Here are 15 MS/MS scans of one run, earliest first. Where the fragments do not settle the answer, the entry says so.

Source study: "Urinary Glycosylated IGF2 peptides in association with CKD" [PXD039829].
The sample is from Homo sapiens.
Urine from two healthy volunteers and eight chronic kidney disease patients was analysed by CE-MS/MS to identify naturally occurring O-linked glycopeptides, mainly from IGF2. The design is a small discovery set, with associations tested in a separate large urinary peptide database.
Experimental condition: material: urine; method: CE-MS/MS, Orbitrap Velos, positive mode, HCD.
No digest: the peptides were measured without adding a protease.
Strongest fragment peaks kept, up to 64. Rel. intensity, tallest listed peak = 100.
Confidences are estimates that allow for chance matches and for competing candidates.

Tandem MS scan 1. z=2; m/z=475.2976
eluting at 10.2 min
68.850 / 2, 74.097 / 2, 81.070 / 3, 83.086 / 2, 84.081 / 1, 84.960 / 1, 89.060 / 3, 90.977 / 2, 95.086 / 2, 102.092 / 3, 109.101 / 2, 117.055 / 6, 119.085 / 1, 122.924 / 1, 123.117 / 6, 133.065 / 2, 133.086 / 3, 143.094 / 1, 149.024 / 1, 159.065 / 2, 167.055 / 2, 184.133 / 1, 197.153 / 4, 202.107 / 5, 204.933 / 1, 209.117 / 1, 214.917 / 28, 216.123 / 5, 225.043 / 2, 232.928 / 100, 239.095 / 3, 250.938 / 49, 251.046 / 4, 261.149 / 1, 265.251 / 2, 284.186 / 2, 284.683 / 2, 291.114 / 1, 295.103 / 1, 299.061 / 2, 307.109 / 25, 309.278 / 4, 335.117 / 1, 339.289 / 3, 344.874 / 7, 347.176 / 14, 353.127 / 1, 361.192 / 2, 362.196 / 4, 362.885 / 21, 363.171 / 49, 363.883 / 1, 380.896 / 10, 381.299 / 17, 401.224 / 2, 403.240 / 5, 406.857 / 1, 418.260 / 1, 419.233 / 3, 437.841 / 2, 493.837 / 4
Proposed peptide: no peptide assigned
Precursor neutral mass: 948.581 Da

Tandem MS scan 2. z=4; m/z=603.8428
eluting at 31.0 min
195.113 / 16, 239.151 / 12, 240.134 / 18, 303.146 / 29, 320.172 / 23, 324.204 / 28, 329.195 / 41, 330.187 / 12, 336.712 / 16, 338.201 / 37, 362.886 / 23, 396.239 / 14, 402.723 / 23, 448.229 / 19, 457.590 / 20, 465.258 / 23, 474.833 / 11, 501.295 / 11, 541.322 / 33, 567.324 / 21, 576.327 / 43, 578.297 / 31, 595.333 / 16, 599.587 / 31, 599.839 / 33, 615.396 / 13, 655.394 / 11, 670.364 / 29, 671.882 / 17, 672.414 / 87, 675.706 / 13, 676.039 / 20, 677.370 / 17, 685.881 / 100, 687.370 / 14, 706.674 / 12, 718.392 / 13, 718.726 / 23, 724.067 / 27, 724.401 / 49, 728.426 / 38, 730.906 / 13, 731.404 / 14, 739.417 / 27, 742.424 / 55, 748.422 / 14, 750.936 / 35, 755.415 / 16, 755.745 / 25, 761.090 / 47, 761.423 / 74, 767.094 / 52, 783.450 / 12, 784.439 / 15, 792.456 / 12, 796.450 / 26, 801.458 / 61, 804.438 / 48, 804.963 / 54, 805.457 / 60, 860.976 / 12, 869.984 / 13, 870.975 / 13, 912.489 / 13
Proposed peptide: YRQKVEPLRAELQEGARQKL
ID confidence: very high
Molecular formula: C105H178N34O31
Precursor neutral mass: 2411.342 Da
Marked peaks: 303.146 -> b2-NH3; 320.172 -> b2; 329.195 -> b5-H2O++; 336.712 -> y6++; 338.201 -> b5++; 402.723 -> b6++; 448.229 -> b3; 457.590 -> b11+++; 465.258 -> y8++; 567.324 -> int. PLRAE; 576.327 -> b4; 599.587 -> precursor-NH3++++; 599.839 -> precursor-NH3++++ isotope; 615.396 -> y5; 655.394 -> y6-NH3; 672.414 -> y6; 675.706 -> b17+++; 676.039 -> b17+++ isotope; 677.370 -> b11-NH3++; 685.881 -> b11++; 718.392 -> b18+++; 718.726 -> b18+++ isotope; 742.424 -> b12++; 761.090 -> b19+++; 761.423 -> b19+++ isotope; 783.450 -> y7-H2O; 784.439 -> y7-NH3; 796.450 -> y14-NH3++; 801.458 -> y7; 804.438 -> b6; 804.963 -> y14++; 805.457 -> y14++ isotope; 860.976 -> y15-NH3++; 870.975 -> b14++; 912.489 -> y8-NH3

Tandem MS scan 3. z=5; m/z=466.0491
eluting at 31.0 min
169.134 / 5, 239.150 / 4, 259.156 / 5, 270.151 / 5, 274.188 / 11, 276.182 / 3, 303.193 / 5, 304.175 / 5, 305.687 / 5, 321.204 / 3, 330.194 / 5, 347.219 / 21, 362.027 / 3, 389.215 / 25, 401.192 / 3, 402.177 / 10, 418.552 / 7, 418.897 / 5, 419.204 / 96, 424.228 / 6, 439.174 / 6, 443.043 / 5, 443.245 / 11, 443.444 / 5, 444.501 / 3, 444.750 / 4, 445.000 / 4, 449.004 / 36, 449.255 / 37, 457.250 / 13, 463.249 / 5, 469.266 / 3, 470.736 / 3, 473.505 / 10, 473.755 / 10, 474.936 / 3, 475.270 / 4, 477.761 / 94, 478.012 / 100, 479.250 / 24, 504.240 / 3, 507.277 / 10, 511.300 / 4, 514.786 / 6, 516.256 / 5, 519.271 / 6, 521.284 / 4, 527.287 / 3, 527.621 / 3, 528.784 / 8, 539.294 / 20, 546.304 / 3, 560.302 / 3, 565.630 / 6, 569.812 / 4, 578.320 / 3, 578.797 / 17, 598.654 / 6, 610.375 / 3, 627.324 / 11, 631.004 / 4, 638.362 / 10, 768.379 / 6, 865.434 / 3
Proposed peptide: RFDPVRGEVPPRYPRDVRD
ID confidence: high
Molecular formula: C102H160N34O29
Precursor neutral mass: 2325.209 Da
Marked peaks: 276.182 -> a2; 304.175 -> b2; 389.215 -> y3; 401.192 -> b3-H2O; 402.177 -> b3-NH3; 419.204 -> b3; 424.228 -> y10+++; 457.250 -> y11+++; 470.736 -> b8-NH3++; 479.250 -> b8++; 504.240 -> y4; 516.256 -> b4; 519.271 -> y13+++; 528.784 -> b9++; 539.294 -> int. PVRGE; 578.797 -> y9-NH3++; 627.324 -> y10-NH3++; 638.362 -> int. PVRGEV

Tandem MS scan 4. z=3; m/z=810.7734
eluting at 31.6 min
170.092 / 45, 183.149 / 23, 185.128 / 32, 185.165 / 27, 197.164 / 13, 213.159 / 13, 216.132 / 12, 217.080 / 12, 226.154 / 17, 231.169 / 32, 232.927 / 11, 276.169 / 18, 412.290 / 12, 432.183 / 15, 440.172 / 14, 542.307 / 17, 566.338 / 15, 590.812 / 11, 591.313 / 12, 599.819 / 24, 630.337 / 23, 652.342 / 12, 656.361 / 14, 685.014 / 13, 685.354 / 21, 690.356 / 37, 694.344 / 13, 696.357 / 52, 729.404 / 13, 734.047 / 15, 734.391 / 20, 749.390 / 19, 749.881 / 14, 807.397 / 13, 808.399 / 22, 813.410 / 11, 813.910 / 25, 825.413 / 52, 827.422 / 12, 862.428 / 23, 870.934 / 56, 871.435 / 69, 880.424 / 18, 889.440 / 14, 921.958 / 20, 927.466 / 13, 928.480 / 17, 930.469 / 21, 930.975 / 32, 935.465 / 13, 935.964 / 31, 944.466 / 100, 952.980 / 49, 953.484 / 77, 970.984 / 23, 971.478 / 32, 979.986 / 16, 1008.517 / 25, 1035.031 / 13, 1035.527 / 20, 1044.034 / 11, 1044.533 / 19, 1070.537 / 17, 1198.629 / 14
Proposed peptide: KSEVAHRFKDLGEENFKALVL
ID confidence: very high
Molecular formula: C110H176N30O32
Precursor neutral mass: 2429.298 Da
Marked peaks: 213.159 -> y2-H2O; 216.132 -> b2; 231.169 -> y2; 412.290 -> int. KALV; 542.307 -> b9++; 590.812 -> b10-H2O++; 591.313 -> b10-H2O++ isotope; 599.819 -> b10++; 652.342 -> b6; 656.361 -> b11++; 729.404 -> y13-H2O++; 749.390 -> b13++; 813.910 -> b14++; 862.428 -> b15-NH3++; 870.934 -> b15++; 871.435 -> b15++ isotope; 935.465 -> b16-H2O++; 935.964 -> b16-NH3++; 944.466 -> b16++; 1008.517 -> b17++; 1035.031 -> b18-H2O++; 1035.527 -> b18-NH3++; 1044.034 -> b18++; 1044.533 -> b18++ isotope; 1198.629 -> b10

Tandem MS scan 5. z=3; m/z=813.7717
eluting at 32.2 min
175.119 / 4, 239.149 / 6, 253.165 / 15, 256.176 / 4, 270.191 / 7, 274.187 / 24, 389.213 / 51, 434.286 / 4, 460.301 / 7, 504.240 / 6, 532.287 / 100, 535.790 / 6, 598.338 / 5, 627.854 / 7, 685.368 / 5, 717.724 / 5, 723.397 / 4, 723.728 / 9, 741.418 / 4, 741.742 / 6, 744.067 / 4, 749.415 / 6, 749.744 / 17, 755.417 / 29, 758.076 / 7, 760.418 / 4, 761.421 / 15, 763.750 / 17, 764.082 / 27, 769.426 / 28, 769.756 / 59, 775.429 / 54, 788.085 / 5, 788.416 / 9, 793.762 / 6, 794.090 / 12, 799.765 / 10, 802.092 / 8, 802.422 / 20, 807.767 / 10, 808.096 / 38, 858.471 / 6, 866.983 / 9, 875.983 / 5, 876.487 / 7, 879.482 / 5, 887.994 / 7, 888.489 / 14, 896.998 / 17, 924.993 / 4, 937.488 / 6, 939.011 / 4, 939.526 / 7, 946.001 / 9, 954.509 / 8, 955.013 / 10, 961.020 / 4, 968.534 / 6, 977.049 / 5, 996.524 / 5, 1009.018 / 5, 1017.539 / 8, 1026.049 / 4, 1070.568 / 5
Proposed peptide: LRFDPVRGEVPPRYPRDVRD
ID confidence: high
Molecular formula: C108H171N35O30
Precursor neutral mass: 2438.293 Da
Marked peaks: 253.165 -> b2-NH3; 270.191 -> b2; 389.213 -> y3; 504.240 -> y4; 532.287 -> b4; 535.790 -> b9++; 685.368 -> y11++; 760.418 -> b13++; 807.767 -> precursor-H2O+++; 808.096 -> precursor-NH3+++; 946.001 -> y16-NH3++; 954.509 -> y16++; 955.013 -> y16++ isotope; 968.534 -> b16++; 1017.539 -> b17-NH3++; 1026.049 -> b17++; 1070.568 -> b9

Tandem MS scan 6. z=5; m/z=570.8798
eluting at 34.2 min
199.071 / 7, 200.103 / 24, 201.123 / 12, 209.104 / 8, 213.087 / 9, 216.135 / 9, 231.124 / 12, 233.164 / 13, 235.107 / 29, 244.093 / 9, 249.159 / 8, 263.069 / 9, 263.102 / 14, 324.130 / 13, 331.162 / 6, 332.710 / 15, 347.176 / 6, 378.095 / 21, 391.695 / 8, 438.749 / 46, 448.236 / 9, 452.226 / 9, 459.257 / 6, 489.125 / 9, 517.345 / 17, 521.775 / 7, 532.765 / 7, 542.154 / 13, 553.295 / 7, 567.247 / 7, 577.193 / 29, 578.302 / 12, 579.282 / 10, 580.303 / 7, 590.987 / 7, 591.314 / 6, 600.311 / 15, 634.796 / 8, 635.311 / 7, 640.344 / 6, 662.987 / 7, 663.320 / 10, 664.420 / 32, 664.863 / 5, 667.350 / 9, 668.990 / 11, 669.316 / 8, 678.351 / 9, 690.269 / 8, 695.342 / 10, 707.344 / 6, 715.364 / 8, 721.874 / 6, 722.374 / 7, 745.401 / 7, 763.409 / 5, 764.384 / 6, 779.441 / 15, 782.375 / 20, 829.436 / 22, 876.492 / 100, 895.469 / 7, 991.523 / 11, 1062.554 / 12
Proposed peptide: AQM[Oxidation]DDLQDFLSKDKHADPDFTRKL
ID confidence: very high
Molecular formula: C123H192N34O42S
Precursor neutral mass: 2849.363 Da
Marked peaks: 200.103 -> b2; 201.123 -> int. LS; 209.104 -> int. HA; 213.087 -> int. DP; 216.135 -> int. SK; 235.107 -> int. DF-CO; 244.093 -> int. QD; 263.069 -> int. M[Oxidation]D; 263.102 -> int. DF; 324.130 -> int. HAD; 331.162 -> int. SKD; 332.710 -> y5++; 378.095 -> int. M[Oxidation]DD; 438.749 -> y7++; 452.226 -> int. DKHA; 459.257 -> int. SKDK; 517.345 -> y4; 553.295 -> y14+++; 577.193 -> b5; 590.987 -> y15+++; 591.314 -> y10-H2O++; 600.311 -> y10++; 664.420 -> y5; 678.351 -> y17+++; 690.269 -> b6; 721.874 -> y12++; 722.374 -> y12++ isotope; 745.401 -> int. PDFTRK; 779.441 -> y6; 829.436 -> y14++; 876.492 -> y7; 991.523 -> y8; 1062.554 -> y9

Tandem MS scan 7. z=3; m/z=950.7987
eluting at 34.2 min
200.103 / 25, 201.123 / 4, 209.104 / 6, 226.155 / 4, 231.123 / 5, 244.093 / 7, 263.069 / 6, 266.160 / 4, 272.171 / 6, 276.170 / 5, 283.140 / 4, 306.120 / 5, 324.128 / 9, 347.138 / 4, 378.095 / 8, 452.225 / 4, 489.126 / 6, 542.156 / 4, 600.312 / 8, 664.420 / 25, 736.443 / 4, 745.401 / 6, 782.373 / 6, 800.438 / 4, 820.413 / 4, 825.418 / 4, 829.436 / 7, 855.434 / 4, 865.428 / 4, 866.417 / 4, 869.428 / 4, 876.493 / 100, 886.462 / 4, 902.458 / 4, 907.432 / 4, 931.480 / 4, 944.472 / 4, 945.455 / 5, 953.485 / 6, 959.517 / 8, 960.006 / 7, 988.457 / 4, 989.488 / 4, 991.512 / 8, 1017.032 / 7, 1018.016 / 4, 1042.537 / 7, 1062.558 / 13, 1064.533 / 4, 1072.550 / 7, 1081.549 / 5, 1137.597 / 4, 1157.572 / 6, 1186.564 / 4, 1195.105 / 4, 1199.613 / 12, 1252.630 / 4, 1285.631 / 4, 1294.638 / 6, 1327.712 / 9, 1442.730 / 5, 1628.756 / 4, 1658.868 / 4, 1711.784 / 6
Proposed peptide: AQM[Oxidation]DDLQDFLSKDKHADPDFTRKL
ID confidence: very high
Molecular formula: C123H192N34O42S
Precursor neutral mass: 2849.374 Da
Marked peaks: 200.103 -> b2; 201.123 -> int. LS; 209.104 -> int. HA; 244.093 -> int. QD; 263.069 -> int. M[Oxidation]D; 266.160 -> int. KH; 283.140 -> b3-CH4SO; 324.128 -> int. HAD; 347.138 -> b3; 378.095 -> int. M[Oxidation]DD; 452.225 -> int. DKHA; 600.312 -> y10++; 664.420 -> y5; 745.401 -> int. PDFTRK; 829.436 -> y14++; 876.493 -> y7; 959.517 -> y16++; 991.512 -> y8; 1017.032 -> y17++; 1062.558 -> y9; 1072.550 -> y18-NH3++; 1137.597 -> y19++; 1195.105 -> y20++; 1199.613 -> y10; 1252.630 -> y21++; 1327.712 -> y11; 1442.730 -> y12

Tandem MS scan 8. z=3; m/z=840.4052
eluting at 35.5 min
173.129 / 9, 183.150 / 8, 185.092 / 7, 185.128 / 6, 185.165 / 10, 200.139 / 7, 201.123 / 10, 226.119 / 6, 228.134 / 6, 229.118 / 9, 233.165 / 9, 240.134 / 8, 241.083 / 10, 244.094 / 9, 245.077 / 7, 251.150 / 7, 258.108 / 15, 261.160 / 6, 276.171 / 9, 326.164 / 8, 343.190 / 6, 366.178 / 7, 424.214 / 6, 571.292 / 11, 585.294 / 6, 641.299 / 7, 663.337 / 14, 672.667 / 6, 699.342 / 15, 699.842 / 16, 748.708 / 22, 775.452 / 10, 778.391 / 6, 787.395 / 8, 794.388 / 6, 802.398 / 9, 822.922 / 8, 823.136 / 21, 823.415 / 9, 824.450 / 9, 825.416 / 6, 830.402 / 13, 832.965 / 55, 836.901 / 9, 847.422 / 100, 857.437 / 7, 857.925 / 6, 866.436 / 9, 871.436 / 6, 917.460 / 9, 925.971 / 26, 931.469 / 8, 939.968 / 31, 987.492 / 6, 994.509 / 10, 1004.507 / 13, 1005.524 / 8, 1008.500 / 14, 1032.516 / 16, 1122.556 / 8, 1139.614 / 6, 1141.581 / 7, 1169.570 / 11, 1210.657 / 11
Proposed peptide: WRNKFDPSLTQRDSFHLDEQ
ID confidence: high
Molecular formula: C111H163N33O35
Precursor neutral mass: 2518.194 Da
Marked peaks: 229.118 -> b3++; 258.108 -> y2-H2O; 326.164 -> b2-NH3; 343.190 -> b2; 366.178 -> int. HLD; 424.214 -> b6++; 641.299 -> y5; 822.922 -> b13++; 830.402 -> b6-NH3; 836.901 -> y14++; 847.422 -> b6; 857.437 -> b14-H2O++; 857.925 -> b14-NH3++; 866.436 -> b14++; 931.469 -> b15-NH3++; 939.968 -> b15++; 1008.500 -> b16++; 1122.556 -> b18++

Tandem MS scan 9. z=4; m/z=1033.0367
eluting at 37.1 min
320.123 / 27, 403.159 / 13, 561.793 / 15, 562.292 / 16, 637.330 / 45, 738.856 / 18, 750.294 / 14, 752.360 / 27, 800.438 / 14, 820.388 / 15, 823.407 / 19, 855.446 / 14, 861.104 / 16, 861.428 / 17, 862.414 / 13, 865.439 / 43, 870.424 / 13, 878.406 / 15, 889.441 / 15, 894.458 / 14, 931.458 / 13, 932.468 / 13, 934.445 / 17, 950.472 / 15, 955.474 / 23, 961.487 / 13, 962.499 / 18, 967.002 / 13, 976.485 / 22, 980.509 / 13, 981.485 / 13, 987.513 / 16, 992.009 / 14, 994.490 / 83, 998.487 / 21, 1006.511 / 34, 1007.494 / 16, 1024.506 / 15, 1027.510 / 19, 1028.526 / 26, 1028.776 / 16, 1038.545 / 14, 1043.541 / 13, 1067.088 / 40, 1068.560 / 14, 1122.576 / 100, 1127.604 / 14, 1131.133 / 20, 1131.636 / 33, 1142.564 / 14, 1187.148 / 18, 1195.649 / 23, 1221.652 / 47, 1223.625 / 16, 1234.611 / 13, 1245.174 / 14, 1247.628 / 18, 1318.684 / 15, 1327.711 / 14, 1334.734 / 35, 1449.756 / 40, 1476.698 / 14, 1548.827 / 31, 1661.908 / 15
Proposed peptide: none found
Precursor neutral mass: 4128.118 Da

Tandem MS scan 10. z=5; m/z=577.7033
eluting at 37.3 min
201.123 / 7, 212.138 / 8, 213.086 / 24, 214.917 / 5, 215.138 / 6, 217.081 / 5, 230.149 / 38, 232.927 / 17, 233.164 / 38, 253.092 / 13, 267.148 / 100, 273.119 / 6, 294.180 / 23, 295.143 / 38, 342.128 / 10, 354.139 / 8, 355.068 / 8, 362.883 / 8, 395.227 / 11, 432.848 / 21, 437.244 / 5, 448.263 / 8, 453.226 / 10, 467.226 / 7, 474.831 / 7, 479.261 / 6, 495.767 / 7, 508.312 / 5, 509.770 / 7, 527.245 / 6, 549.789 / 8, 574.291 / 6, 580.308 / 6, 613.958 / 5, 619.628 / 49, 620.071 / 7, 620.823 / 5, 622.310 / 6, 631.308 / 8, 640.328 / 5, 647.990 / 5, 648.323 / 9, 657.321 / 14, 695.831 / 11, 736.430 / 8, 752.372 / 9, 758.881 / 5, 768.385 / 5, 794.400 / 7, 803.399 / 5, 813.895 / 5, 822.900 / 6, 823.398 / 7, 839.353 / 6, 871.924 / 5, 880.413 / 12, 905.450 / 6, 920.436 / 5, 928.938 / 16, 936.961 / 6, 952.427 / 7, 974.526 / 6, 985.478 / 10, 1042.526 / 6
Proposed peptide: FFLPDEGKLQHLENELTHDIITKF
ID confidence: high
Molecular formula: C134H202N32O39
Precursor neutral mass: 2883.480 Da
Marked peaks: 267.148 -> a2; 294.180 -> y2; 295.143 -> b2; 342.128 -> int. PDE; 354.139 -> int. THD; 395.227 -> y3; 437.244 -> y7++; 467.226 -> int. LTHD; 479.261 -> int. HDII; 508.312 -> y4; 527.245 -> int. PDEGK; 574.291 -> precursor-NH3^5; 640.328 -> int. PDEGKL; 648.323 -> b11-NH3++; 974.526 -> y8

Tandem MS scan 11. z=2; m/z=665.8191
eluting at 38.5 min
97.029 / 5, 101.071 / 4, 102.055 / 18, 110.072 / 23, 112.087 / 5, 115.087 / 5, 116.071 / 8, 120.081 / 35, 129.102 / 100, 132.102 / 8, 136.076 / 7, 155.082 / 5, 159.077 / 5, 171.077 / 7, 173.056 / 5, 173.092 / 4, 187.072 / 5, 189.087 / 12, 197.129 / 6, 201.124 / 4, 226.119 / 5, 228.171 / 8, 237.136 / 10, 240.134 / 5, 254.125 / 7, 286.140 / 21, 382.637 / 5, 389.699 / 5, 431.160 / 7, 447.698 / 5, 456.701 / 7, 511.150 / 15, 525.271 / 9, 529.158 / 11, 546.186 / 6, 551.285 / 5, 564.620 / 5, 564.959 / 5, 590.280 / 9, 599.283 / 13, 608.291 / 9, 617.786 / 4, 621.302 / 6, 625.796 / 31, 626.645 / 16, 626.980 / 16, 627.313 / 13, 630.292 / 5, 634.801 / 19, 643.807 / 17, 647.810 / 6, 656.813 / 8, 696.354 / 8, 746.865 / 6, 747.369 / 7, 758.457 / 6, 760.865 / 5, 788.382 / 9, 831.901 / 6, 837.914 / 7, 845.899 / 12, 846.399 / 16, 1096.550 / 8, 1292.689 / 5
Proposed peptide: no reliable match
Precursor neutral mass: 1329.624 Da

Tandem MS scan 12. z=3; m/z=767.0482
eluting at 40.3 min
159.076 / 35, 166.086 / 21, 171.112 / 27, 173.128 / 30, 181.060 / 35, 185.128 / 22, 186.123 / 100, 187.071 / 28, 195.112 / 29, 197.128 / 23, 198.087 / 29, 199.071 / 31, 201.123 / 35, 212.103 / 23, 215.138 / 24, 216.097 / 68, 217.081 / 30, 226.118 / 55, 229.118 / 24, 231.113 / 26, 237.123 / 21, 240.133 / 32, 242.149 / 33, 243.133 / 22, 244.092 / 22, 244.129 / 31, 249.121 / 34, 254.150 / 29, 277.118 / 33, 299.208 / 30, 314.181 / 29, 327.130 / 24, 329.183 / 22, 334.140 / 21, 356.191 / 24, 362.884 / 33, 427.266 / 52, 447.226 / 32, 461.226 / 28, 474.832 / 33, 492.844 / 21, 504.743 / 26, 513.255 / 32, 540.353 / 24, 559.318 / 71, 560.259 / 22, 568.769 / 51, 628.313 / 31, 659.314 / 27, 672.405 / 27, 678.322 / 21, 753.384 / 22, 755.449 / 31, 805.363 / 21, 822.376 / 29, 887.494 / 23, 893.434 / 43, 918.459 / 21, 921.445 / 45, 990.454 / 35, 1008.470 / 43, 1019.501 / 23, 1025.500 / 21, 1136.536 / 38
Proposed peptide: KDSGRDYVSQFEGSALGKQLN
ID confidence: very high
Molecular formula: C98H155N29O35
Precursor neutral mass: 2298.123 Da
Marked peaks: 166.086 -> b3++; 198.087 -> int. GSA-H2O; 216.097 -> int. GSA; 226.118 -> b2-H2O; 229.118 -> y2-NH3; 242.149 -> int. ALG; 244.129 -> b2; 299.208 -> int. LGK; 314.181 -> int. GKQ; 329.183 -> int. GSAL; 334.140 -> int. FEG; 356.191 -> y3-H2O; 427.266 -> int. LGKQ; 461.226 -> b8++; 504.743 -> b9++; 559.318 -> y5; 560.259 -> b10-NH3++; 568.769 -> b10++; 659.314 -> b6; 672.405 -> y6; 805.363 -> b7-NH3; 822.376 -> b7; 887.494 -> y9; 921.445 -> b8; 990.454 -> b9-H2O; 1008.470 -> b9; 1019.501 -> y19-H2O++; 1136.536 -> b10

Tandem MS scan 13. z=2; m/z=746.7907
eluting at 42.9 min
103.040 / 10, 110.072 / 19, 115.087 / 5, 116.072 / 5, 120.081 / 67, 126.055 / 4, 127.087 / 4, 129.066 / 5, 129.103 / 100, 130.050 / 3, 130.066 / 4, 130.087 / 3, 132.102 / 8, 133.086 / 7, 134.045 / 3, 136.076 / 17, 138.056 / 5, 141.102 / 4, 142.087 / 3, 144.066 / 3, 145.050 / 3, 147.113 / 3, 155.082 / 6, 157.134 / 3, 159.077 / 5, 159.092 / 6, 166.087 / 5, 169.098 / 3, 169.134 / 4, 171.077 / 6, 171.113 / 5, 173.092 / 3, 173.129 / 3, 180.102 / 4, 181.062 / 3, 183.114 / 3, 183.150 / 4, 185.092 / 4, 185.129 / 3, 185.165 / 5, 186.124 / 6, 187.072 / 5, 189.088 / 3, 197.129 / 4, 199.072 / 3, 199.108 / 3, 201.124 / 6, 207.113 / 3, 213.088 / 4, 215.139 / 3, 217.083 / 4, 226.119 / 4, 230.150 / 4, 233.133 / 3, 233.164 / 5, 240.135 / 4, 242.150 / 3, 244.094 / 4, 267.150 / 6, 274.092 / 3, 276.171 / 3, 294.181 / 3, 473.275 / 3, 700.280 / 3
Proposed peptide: unassigned
Precursor neutral mass: 1491.567 Da

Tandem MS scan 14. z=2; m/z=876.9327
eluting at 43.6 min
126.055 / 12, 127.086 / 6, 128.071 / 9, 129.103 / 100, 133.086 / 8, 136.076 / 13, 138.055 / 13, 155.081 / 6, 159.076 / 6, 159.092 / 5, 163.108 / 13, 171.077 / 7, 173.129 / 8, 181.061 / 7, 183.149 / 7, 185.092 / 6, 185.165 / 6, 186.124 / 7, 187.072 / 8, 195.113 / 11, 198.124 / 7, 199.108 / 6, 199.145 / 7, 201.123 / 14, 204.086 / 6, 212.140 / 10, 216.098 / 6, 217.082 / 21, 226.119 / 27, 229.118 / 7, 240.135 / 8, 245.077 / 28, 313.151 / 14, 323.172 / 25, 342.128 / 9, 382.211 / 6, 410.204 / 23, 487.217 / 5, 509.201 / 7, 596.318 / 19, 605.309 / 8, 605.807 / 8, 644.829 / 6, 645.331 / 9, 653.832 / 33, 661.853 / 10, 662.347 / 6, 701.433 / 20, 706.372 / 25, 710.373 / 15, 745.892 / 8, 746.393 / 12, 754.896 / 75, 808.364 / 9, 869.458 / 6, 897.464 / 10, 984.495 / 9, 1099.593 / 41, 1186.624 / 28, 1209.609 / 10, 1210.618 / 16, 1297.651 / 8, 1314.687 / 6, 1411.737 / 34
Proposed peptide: DEPPQSPWDRVKDLA
ID confidence: high
Molecular formula: C77H117N21O26
Precursor neutral mass: 1751.851 Da
Marked peaks: 159.092 -> imm(W); 217.082 -> a2; 245.077 -> b2; 313.151 -> int. PQS; 323.172 -> int. PPQ; 342.128 -> b3; 410.204 -> int. PPQS; 701.433 -> y6; 706.372 -> y12++; 745.892 -> y13-H2O++; 746.393 -> y13-NH3++; 754.896 -> y13++; 1099.593 -> y9; 1186.624 -> y10; 1297.651 -> y11-NH3; 1314.687 -> y11; 1411.737 -> y12

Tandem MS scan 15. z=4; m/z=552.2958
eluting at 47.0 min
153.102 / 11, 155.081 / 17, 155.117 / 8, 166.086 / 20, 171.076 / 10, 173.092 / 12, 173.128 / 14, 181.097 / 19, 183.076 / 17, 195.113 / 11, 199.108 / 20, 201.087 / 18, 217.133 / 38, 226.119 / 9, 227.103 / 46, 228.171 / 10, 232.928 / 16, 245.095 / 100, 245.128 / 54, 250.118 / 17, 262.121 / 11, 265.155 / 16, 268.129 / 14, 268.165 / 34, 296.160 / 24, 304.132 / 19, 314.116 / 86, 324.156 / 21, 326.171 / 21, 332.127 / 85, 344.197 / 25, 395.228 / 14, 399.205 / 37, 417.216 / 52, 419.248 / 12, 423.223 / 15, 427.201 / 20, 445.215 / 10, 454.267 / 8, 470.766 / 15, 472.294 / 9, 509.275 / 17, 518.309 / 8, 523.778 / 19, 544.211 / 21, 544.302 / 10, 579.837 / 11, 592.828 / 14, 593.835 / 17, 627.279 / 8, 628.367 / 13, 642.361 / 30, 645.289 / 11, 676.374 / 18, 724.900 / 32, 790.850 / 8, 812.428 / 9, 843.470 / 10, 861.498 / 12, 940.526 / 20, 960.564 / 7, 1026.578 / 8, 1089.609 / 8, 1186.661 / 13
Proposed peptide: EAIPM[Oxidation]SIPPEVKFNKPFVF
ID confidence: high
Molecular formula: C106H160N22O27S
Precursor neutral mass: 2205.154 Da
Marked peaks: 166.086 -> y1; 173.092 -> a2; 183.076 -> b2-H2O; 201.087 -> b2; 265.155 -> y2; 296.160 -> b3-H2O; 509.275 -> y4; 627.279 -> b6-H2O; 645.289 -> b6; 676.374 -> y11++; 724.900 -> y12++; 1026.578 -> y8